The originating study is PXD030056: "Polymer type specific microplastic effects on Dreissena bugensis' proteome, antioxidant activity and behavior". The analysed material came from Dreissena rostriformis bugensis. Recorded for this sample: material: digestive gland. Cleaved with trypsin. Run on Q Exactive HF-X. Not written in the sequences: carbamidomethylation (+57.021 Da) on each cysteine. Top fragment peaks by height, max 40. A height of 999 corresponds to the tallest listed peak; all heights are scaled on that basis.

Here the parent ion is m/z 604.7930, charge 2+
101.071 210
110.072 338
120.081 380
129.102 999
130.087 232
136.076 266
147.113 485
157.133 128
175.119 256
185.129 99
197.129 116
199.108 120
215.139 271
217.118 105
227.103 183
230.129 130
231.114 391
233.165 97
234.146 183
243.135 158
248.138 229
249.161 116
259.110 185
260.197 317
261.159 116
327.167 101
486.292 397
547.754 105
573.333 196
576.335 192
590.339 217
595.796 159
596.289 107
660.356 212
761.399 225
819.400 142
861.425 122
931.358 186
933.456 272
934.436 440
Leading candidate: QFGDTSSPEIK (prob. 99%)
Chemical formula: C52H81N13O20
Precursor mass error: -0.5 ppm
Matched intensity: 45%
Bonds covered: 6 of 10
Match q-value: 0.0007
Source protein: Uncharacterized protein (DPMN_194861, A0A9D3Y5T2)
Position in protein: 21-31
Precursor neutral mass: 1207.571 Da
Order taken from the database: Q1-F2, G3-D4, P8-E9
Assigned peaks:
- y1, 147.113
- y2, 260.197
- y4, 486.292
- y6, 660.356
- y7, 761.399
- y9, 933.456
- y1-H2O, 129.102
- y1-NH3, 130.087
- b2-NH3, 259.110
- a1, 101.071
- a2, 248.138
- F immonium, 120.081